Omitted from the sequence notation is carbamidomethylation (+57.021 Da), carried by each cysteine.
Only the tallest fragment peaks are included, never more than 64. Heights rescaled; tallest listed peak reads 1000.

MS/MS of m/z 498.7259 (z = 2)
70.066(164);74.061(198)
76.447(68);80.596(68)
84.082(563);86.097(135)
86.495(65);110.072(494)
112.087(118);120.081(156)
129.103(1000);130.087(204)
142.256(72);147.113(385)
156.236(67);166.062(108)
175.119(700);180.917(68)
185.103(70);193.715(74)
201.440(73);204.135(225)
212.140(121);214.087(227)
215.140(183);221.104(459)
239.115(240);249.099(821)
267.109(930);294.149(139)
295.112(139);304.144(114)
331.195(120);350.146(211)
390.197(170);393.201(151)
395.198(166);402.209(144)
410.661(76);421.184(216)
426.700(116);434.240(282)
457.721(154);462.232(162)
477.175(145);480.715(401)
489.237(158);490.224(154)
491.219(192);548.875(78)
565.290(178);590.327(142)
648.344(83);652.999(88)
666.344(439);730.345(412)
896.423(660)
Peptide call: EHTAYTM(ox)K, almost certain
Mods: oxidation on M7 | Formula: C42H65N11O15S | Mass error: -1.0 ppm | Explained intensity: 48% | Backbone bonds with an ion: 4 of 7 | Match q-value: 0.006 | Protein match: SEC-C domain-containing protein (HWQ14_16325, A0A7H8UI14) | Position in protein: 660-667 | Species: Enterobacter cloacae
Marked peaks: {"74.06": "immonium T", "84.08": "immonium K-NH3", "110.07": "immonium H", "129.10": "y1-H2O", "130.09": "y1-NH3", "147.11": "y1", "239.12": "a2", "249.10": "b2-H2O", "267.11": "b2", "294.15": "y2", "331.20": "y3-CH4SO", "350.15": "b3-H2O", "395.20": "y3", "421.18": "b4-H2O", "666.34": "y6-CH4SO", "730.35": "y6"}

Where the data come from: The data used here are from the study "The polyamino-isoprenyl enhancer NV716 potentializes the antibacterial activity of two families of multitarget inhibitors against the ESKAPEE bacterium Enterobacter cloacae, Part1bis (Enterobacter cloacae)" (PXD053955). Sample source (organism): Enterobacter cloacae. The digest was prepared with trypsin. Instrument for these spectra: Q Exactive Plus. Multiply charged fragments may be listed at their singly charged m/z, since the data were charge-deconvoluted.